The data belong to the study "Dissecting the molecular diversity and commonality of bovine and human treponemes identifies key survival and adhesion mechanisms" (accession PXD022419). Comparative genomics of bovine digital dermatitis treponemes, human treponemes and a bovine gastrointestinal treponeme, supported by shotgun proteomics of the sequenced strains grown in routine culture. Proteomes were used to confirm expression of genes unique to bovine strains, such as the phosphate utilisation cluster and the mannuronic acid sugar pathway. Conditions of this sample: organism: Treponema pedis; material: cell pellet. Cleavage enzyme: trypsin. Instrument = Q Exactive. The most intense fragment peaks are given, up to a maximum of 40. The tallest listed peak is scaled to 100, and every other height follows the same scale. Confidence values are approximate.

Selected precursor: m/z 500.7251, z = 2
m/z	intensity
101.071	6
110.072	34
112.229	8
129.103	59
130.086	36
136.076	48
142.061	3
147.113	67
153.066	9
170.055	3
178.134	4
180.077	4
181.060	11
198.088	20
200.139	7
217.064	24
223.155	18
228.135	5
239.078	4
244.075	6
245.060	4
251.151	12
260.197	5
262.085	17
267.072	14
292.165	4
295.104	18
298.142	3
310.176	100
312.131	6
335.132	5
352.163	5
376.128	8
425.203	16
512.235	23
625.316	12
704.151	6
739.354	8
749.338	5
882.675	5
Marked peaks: 147.113 is y1, 310.176 is y2, 425.203 is y3, 512.235 is y4, 625.316 is y5, 739.354 is y6, 262.085 is b2, 376.128 is b3, 129.103 is y1-H2O, 130.086 is y1-NH3, 292.165 is y2-H2O, 198.088 is b2-CH4SO, 244.075 is b2-H2O, 245.060 is b2-NH3, 312.131 is b3-CH4SO, 200.139 is int. NL-CO, 228.135 is int. NL, 136.076 is imm Y
Best hit: M(ox)NNLSDYK - 99%
Share of listed intensity explained: 68% | Cleavages seen: 6 of 7 | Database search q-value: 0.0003 | Neutral mass: 999.436 Da